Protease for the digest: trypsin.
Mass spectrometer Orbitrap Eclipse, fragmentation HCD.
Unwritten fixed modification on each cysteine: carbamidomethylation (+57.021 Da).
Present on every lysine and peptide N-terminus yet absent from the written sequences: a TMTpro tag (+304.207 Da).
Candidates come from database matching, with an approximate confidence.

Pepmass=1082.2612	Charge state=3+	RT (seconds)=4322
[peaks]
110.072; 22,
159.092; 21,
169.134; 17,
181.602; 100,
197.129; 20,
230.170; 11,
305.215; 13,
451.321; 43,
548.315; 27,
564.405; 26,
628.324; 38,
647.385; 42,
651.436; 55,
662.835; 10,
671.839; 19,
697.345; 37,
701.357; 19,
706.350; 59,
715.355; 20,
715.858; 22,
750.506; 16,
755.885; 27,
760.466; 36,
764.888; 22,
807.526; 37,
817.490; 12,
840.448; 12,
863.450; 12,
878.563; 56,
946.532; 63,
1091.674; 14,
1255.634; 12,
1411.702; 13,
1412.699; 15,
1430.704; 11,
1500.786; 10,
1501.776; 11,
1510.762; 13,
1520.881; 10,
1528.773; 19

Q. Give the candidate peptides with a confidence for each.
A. GWVLGEHGDSSVPVWSGVNVAGVSLK [confident]

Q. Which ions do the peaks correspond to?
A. y1 451.321, y2 564.405, y3 651.436, y4 750.506, y5 807.526, y6 878.563, y8 1091.674, y12 1520.881, b2 548.315, b3 647.385, b4 760.466, b5 817.490, b6 946.532, b9 1255.634, b9²⁺ 628.324, b10²⁺ 671.839, b11²⁺ 715.355, b12 1528.773, b12²⁺ 764.888, b10-H2O²⁺ 662.835, b11-H2O 1411.702, b11-H2O²⁺ 706.350, b12-H2O 1510.762, b12-H2O²⁺ 755.885, a12 1500.786, internal VP-CO 169.134, internal VP 197.129, H immonium 110.072, W immonium 159.092, tag ion 305.215, b11²⁺ isotope 715.858, b11-H2O isotope 1412.699

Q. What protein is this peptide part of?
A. L-lactate dehydrogenase A chain (Ldha, P06151), residues 187 to 212.

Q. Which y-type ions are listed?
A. y1, y2, y3, y4, y5, y6, y8 and y12.

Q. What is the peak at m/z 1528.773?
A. mz=1528.773; ion=b12; description=the first 12 residues (GWVLGEHGDSSV), charge 1+

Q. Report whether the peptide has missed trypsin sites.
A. Count: 0.